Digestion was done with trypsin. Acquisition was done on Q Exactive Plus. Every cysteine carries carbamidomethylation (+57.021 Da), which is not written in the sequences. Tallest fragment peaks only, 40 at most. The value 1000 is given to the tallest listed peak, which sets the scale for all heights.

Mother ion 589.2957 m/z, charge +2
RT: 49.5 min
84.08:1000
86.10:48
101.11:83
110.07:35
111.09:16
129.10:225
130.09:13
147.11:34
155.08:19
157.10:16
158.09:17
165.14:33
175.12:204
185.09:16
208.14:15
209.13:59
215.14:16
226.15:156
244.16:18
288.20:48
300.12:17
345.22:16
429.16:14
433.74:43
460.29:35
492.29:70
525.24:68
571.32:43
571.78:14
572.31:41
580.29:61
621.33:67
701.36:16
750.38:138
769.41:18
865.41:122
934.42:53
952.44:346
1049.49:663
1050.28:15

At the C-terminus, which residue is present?
R, arginine.

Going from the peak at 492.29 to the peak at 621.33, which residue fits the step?
Between the peaks lies a gap of 129.04, matching glutamate (E), for which the residue mass is 129.04.

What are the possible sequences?
KPSDEEFAVR [99%]

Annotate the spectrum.
K-NH3 immonium 84.08, a1+ 101.11, internal PS-CO 157.10, y1-NH3+ 158.09, y1+ 175.12, internal PS 185.09, b2-H2O+ 208.14, b2-NH3+ 209.13, b2+ 226.15, internal PSD 300.12, y3+ 345.22, internal PSDE 429.16, y4+ 492.29, y9++ 525.24, p-H2O++ 580.29, y5+ 621.33, y6+ 750.38, y7+ 865.41, y8-H2O+ 934.42, y8+ 952.44, y9+ 1049.49